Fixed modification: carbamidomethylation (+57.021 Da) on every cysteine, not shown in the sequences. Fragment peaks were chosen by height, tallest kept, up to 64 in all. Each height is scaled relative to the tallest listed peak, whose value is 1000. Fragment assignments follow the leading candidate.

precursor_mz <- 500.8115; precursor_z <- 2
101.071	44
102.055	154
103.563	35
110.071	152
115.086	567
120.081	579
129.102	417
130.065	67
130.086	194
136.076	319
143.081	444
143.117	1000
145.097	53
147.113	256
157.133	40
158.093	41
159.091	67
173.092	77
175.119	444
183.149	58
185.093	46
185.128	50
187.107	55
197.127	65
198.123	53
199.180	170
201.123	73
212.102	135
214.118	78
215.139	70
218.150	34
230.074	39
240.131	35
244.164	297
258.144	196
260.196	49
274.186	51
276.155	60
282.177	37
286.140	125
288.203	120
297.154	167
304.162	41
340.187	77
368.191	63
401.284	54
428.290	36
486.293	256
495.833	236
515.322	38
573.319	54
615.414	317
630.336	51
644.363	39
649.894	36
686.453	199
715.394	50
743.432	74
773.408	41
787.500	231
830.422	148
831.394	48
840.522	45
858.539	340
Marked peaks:
mz,ion
115.086,a1+
143.081,b1+
158.093,y1-NH3+
175.119,y1+
214.118,b2+
288.203,y2+
297.154,b3-H2O+
368.191,b4-H2O+
401.284,y3+
615.414,y5+
686.453,y6+
787.500,y7+
840.522,y8-H2O+
858.539,y8+
Interpretation: (+43.01)-VATALTLLR (confidence 99%)
Modified residues: carbamylation on the N-terminus
Formula: C44H81N13O13
Mass error: +0.8 ppm
Backbone bonds with an ion: 7 of 8
Species: Homo sapiens
Order not fixed by the main ion series: L5-T6

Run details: Biological source: Homo sapiens. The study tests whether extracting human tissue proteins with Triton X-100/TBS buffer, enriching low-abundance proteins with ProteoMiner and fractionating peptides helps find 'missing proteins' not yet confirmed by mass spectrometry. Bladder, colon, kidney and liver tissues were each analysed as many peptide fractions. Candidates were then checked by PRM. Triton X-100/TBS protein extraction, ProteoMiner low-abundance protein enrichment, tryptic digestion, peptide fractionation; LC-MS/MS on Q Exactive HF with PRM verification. Digest: trypsin. Fragmentation: HCD.